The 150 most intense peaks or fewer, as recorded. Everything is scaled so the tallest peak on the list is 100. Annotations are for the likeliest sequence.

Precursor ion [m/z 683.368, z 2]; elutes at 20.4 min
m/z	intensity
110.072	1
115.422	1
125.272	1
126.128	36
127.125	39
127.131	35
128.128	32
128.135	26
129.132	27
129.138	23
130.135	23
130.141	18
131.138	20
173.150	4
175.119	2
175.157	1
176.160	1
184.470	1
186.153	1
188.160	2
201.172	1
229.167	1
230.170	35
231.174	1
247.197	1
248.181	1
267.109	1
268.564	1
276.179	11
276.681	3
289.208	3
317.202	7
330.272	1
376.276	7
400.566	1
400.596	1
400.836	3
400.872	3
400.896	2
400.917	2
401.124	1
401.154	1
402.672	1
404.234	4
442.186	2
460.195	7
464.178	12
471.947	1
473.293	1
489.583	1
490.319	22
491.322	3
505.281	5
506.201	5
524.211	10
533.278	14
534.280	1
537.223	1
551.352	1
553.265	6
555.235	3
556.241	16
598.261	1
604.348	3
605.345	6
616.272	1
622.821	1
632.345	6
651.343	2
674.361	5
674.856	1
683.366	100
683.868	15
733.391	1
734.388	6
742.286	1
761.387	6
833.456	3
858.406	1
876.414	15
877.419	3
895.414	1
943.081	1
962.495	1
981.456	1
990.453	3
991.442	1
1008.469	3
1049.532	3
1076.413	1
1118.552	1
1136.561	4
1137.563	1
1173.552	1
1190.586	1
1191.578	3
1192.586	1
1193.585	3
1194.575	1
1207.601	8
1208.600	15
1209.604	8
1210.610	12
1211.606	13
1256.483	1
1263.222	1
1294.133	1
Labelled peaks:
m/z 126.128: tag reporter
m/z 127.125: tag reporter
m/z 127.131: tag reporter
m/z 128.128: tag reporter
m/z 128.135: tag reporter
m/z 129.132: tag reporter
m/z 129.138: tag reporter
m/z 130.135: tag reporter
m/z 130.141: tag reporter
m/z 131.138: tag reporter
m/z 230.170: intact tag
m/z 231.174: intact tag iso1
m/z 289.208: a1+
m/z 317.202: b1+
m/z 376.276: y1+
m/z 404.234: b2+
m/z 473.293: y2-NH3+
m/z 490.319: y2+
m/z 491.322: y2+ iso1
m/z 505.281: a3+
m/z 533.278: b3+
m/z 534.280: b3+ iso1
m/z 604.348: a4+
m/z 605.345: y3+
m/z 632.345: b4+
m/z 674.361: precursor-H2O++
m/z 674.856: precursor-H2O++ iso1
m/z 683.366: precursor++
m/z 683.868: precursor++ iso1
m/z 733.391: a5+
m/z 734.388: y4+
m/z 761.387: b5+
m/z 833.456: y5+
m/z 858.406: b6-H2O+
m/z 876.414: b6+
m/z 877.419: b6+ iso1
m/z 962.495: y6+
m/z 990.453: b7+
m/z 1049.532: y7+
Proposed sequence: (tmt)-SSEVEN(deam)NK(tmt) (almost certain, 99%)
Modified residues: a TMT 6/10/11-plex tag on the N-terminus, deamidation on N6 and a TMT 6/10/11-plex tag on K8
Formula: C51[13C]8H98N12[15N]2O22
Monoisotopic mass: 1364.7189 Da
Intensity explained: 74%
Bonds covered: 7 of 7
Measured neutral mass: 1364.721 Da
Residues whose order the peaks leave open: none

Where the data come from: The sample originates from Rattus norvegicus. Protein digestion was performed with trypsin. MS/MS on Q Exactive, fragmentation by HCD.